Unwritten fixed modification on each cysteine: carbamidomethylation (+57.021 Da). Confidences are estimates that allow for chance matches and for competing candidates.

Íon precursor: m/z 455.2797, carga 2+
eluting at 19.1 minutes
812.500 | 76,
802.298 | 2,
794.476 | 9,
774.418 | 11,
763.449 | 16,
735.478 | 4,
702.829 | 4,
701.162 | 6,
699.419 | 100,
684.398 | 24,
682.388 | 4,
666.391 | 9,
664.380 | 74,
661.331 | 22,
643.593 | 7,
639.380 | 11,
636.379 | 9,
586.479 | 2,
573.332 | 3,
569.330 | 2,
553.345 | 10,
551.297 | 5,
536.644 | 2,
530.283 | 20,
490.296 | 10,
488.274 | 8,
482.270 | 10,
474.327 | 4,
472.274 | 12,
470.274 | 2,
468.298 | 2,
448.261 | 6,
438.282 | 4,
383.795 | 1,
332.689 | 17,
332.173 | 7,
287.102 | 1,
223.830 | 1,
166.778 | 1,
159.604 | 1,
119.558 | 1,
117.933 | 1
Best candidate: PLARPEVK, probability 0.95
Molecular formula: C41H72N12O11; Monoisotopic mass: 908.5444 Da; Precursor mass error: +0.5 ppm; Bond coverage: 5 of 7; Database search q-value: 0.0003; Organism: Homo sapiens; Measured neutral mass: 908.545 Da
Identified fragments:
b6 2+	332.689
b4	438.282
y4	472.274
int RPEV	482.270
a6	636.379
b6	664.380
y6-NH3	682.388
y6	699.419
b7	763.449
y7	812.500

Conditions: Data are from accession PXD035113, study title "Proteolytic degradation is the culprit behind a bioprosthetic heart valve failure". In terms of species, the sample is from Homo sapiens. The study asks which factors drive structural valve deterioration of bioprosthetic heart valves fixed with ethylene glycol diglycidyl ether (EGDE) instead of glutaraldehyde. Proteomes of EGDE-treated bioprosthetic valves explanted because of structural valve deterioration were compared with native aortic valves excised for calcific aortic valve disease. The proteins had been digested by trypsin. The mass spectrometer was maXis.